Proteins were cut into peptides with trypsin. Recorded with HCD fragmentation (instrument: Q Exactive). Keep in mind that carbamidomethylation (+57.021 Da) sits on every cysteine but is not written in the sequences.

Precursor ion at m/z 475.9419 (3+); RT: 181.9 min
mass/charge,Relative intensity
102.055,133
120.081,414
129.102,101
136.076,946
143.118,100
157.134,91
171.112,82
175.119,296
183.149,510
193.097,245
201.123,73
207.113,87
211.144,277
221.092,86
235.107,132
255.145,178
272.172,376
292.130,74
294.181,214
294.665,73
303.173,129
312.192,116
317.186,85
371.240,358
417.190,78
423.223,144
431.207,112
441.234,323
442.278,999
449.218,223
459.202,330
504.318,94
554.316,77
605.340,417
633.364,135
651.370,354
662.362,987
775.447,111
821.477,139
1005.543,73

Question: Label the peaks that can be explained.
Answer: 102.055: E immonium | 136.076: Y immonium | 143.118: int. LG-CO | 171.112: int. LG | 175.119: y1 | 183.149: a2 | 193.097: int. GY-CO | 207.113: int. YA-CO | 211.144: b2 | 221.092: int. GY | 235.107: int. YA | 255.145: y2-NH3 | 272.172: y2 | 292.130: int. GYA | 294.181: int. PLT-H2O | 303.173: y5++ | 312.192: int. PLT | 371.240: y3 | 441.234: int. PLTE | 442.278: y4 | 504.318: b5-H2O | 554.316: int. PLTEL | 605.340: y5 | 633.364: b6-H2O | 651.370: b6 | 662.362: y6 | 775.447: y7 | 821.477: b8 | 1005.543: y9

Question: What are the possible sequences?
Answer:
#1 PIPLTELGYAVPR (99%)

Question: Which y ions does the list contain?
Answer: y1, y2, y3, y4, y5, y6, y7 and y9.